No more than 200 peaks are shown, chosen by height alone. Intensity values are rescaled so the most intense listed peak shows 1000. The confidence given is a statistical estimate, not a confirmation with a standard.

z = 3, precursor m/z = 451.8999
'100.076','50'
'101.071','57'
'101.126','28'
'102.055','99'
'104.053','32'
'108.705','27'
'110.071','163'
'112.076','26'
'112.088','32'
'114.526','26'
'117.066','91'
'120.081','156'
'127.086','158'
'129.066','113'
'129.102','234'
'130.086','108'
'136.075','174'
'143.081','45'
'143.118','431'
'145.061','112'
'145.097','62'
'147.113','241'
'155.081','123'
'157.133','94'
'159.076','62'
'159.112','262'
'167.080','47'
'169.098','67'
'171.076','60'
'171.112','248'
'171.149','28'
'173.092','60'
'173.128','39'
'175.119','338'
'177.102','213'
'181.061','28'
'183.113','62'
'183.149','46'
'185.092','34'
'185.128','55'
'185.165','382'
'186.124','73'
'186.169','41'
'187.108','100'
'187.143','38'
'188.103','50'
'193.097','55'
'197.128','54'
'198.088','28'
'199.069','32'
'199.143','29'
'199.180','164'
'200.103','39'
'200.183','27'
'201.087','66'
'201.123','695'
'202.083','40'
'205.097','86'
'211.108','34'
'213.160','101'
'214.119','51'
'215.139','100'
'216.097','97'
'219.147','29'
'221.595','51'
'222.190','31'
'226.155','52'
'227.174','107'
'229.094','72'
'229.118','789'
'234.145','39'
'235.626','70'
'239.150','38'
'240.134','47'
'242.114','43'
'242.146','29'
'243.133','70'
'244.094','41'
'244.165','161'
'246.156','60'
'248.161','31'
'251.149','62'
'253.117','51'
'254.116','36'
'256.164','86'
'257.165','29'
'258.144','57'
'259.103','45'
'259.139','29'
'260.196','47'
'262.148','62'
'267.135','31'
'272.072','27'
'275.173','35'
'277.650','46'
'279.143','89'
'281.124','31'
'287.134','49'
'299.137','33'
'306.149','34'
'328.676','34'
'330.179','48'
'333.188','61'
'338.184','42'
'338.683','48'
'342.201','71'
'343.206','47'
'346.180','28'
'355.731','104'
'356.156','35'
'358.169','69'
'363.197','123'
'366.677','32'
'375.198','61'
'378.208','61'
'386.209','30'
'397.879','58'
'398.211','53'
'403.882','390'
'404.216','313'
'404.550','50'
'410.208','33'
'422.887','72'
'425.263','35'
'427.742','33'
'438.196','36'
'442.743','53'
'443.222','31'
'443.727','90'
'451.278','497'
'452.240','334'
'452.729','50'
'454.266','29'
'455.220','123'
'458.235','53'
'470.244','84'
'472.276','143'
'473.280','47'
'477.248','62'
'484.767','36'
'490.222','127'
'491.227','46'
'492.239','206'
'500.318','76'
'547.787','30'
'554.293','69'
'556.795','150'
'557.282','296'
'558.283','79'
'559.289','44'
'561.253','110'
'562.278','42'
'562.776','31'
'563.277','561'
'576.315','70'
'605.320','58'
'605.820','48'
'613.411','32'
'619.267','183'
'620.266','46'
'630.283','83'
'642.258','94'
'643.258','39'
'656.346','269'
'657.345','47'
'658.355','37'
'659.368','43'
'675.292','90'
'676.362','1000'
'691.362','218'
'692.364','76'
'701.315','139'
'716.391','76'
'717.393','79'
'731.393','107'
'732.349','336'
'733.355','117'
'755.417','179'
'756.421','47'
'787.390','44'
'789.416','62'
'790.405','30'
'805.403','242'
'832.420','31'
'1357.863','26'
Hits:
#1 SGPGSNVVVSHASR (probable)
PTMs: none
Elemental formula: C55H92N20O20
Monoisotopic mass: 1352.6797 Da
Share of listed intensity explained: 19%
Backbone bonds with an ion: 13 of 13
Protein match: Serine/threonine protein phosphatase 2A 57 kDa regulatory subunit B' beta isoform (B'BETA, O04376)
Position in protein: 33-46
Order not shown by the fragments: none
Labelled peaks:
- 110.071: imm H
- 112.088: imm R-17
- 117.066: a2
- 145.061: b2
- 175.119: y1
- 214.119: a3
- 235.626: y4(2+)
- 242.114: b3
- 262.148: y2
- 279.143: y5(2+)
- 281.124: b4-18
- 299.137: b4
- 328.676: y6(2+)
- 333.188: y3
- 378.208: y7(2+)
- 403.882: y12(3+)
- 404.216: y12(3+)+i
- 404.550: y12(3+)+2i
- 422.887: y13(3+)
- 427.742: y8(2+)
- 470.244: y4
- 484.767: y9(2+)
- 547.787: y11-18(2+)
- 556.795: y11(2+)
- 557.282: y5
- 558.283: y5+i
- 559.289: y5+2i
- 605.320: y12(2+)
- 605.820: y12(2+)+i
- 656.346: y6
- 657.345: y6+i
- 755.417: y7
- 756.421: y7+i

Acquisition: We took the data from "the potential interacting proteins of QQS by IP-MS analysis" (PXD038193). The sample derives from Arabidopsis thaliana. Recorded for this sample: material: anthers; time: flower stage 12-15; genotype: QQS overexpression (35S:QQS-Flag); extract: anti-FLAG immunoprecipitation. Protease for the digest: trypsin. The instrument was LTQ, and the fragmentation method was HCD.